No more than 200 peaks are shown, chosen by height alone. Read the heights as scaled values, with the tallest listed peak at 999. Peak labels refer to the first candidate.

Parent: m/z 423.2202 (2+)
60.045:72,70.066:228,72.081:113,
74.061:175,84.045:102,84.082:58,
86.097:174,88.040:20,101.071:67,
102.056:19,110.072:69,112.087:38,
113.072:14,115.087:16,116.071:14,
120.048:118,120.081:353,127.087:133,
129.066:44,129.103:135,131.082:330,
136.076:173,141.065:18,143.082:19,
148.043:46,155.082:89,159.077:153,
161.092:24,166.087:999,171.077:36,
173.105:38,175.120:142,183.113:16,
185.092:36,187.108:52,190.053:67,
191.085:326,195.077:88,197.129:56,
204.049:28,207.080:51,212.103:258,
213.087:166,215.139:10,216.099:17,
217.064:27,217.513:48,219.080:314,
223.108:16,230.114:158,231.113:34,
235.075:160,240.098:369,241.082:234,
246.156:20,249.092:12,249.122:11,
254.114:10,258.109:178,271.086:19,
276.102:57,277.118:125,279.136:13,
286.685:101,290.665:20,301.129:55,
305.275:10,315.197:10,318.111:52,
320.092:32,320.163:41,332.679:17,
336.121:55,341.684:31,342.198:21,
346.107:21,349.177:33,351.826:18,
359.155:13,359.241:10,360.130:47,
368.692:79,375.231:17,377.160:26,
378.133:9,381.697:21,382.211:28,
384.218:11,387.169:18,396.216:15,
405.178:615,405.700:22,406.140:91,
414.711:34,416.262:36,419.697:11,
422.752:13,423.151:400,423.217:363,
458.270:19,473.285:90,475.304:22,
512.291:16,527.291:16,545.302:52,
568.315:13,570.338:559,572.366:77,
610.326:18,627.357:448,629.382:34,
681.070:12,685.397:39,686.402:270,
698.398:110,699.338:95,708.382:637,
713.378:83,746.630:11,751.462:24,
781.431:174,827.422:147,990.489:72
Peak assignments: 70.066 = immonium P, 86.097 = immonium L/I, 112.087 = immonium R-NH3, 120.048 = a1, 155.082 = b2-CH4SO, 175.120 = y1, 191.085 = a2, 212.103 = b3-CH4SO, 219.080 = b2, 246.156 = y2, 276.102 = b3, 359.241 = y3, 414.711 = precursor-NH3^2+, 416.262 = y4, 423.217 = precursor^2+, 473.285 = y5, 570.338 = y6, 610.326 = y7-NH3, 627.357 = y7, 698.398 = y8
Peptide matches:
  M(ox)AGPGGLAR 99%
PTMs: oxidation on M1
Precursor mass error: +3.9 ppm
Explained intensity: 28%
Bond coverage: 8 of 8
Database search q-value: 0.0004
Measured neutral mass: 844.426 Da
Order taken from the database: none

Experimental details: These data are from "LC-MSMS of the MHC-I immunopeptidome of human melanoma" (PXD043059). The sample under study is from Homo sapiens. The sample: extract: MHC class I immunoprecipitated peptides. No digest: the peptides were measured without adding a protease. Instrument for these spectra: orbitrap.